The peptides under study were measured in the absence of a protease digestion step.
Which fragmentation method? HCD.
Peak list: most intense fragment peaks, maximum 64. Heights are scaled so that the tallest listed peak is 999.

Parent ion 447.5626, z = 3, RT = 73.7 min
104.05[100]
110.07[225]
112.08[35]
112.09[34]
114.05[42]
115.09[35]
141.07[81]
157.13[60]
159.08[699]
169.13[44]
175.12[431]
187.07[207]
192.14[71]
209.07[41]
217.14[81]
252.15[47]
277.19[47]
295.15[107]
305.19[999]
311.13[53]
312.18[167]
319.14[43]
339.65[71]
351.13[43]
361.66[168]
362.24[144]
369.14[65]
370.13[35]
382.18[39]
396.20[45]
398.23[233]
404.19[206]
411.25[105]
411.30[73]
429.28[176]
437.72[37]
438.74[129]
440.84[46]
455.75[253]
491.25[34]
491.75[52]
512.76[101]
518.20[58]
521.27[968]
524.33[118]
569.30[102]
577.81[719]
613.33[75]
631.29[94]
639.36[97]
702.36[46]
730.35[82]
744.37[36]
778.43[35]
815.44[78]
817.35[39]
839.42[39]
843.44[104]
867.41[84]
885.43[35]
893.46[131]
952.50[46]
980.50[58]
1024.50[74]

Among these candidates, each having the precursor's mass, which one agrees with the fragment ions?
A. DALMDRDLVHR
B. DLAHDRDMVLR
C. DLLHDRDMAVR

A

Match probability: 0.99
Marked peaks: 175.12 y1 +R; 312.18 y2 +H; 411.25 y3 +V; 524.33 y4 +L; 639.36 y5 +D; 398.23 y6^2 +R; 455.75 y7^2 +D; 521.27 y8^2 +M; 577.81 y9^2 +L; 613.33 y10^2 +A; 187.07 b2 +DA; 817.35 b7; 295.15 y2-NH3; 778.43 y6-NH3; 893.46 y7-NH3; 1024.50 y8-NH3; 512.76 y8-NH3^2; 569.30 y9-NH3^2; 159.08 a2; 518.20 internal MDRD; 104.05 Imm-M; 110.07 Imm-H; 112.09 Imm-R-NH3